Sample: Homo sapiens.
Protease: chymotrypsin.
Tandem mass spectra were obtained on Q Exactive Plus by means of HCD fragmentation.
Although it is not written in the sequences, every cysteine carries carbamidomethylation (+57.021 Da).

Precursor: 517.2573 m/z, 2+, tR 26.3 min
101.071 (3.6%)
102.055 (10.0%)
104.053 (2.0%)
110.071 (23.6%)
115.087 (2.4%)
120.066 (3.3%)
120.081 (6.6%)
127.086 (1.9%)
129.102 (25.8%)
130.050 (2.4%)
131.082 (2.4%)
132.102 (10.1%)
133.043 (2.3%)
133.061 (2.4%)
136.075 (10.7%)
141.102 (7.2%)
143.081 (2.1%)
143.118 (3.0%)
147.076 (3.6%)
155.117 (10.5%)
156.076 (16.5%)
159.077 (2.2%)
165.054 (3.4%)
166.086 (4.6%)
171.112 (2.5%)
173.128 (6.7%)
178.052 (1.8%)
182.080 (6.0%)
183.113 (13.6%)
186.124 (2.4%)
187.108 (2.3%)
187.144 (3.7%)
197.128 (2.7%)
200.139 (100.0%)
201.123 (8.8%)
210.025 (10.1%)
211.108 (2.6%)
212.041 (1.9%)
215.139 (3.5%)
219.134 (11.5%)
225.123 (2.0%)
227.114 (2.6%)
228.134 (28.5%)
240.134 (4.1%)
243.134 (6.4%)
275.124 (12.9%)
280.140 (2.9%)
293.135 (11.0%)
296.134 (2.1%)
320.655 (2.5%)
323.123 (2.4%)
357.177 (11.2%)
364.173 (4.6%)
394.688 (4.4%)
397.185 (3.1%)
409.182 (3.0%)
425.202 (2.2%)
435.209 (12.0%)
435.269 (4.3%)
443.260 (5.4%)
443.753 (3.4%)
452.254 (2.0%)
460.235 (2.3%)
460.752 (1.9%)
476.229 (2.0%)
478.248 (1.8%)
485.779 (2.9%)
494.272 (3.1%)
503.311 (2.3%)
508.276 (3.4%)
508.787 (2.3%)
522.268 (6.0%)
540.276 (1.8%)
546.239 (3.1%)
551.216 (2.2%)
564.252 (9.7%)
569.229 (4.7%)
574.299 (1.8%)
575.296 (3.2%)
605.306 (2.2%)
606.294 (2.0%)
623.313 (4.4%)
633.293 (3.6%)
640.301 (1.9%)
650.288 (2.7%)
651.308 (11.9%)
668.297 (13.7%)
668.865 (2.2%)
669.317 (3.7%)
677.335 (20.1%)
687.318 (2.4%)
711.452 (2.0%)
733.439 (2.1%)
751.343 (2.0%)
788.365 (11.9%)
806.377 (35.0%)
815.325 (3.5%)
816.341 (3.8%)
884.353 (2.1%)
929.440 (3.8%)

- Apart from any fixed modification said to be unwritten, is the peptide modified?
  None to report.

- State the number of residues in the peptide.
  Number of residues: 9.

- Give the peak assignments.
  102.055: E immonium
110.071: H immonium
115.087: internal AA-CO
143.081: internal AA
156.076: y1
200.139: a2
211.108: b2-NH3
215.139: internal IE-CO
225.123: internal IE-H2O
228.134: b2
243.134: internal IE
275.124: y2-H2O
280.140: internal AAH
293.135: y2
357.177: b3
364.173: y3
394.688: y7-H2O++
409.182: internal EAAH
435.209: y4
452.254: b4-H2O
460.235: y8++
546.239: y5-H2O
564.252: y5
677.335: y6
788.365: y7-H2O
806.377: y7

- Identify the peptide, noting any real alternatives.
  NIELEAAHH (99%)

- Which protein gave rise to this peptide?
  Nicotinamide phosphoribosyltransferase (NAMPT, P43490), residues 483 to 491.

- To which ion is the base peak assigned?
  The signal at m/z 200.139 corresponds to a2, namely the first 2 residues (NI), charge 1+, minus CO.